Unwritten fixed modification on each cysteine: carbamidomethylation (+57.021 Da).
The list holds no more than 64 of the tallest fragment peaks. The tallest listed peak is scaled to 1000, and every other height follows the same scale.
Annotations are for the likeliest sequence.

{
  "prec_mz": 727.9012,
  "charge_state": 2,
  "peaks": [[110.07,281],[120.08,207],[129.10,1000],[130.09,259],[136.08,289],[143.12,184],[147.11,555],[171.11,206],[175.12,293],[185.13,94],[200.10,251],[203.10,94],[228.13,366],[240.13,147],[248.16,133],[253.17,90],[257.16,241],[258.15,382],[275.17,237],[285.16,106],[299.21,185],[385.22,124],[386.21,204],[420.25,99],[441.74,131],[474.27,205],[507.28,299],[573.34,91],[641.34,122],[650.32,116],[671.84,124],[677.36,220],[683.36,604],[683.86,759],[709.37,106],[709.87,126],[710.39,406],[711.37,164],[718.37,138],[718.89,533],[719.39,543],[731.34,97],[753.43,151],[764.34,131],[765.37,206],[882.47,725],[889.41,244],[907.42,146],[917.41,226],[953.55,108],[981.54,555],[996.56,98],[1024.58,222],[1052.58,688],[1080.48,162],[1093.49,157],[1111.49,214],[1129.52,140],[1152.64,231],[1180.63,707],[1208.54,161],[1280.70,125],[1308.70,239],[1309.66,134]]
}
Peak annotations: none made
Assignment: no confident match

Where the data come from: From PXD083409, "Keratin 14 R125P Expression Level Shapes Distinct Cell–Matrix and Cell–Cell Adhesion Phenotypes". Taxon: Homo sapiens. Conditions of this sample: material: integrin adhesion complexes from keratinocytes; time: 72 h culture; extract: DTBP-crosslinked integrin adhesion complex isolation, in-gel trypsin digestion. Proteins were digested with trypsin. Instrument: Q Exactive HF.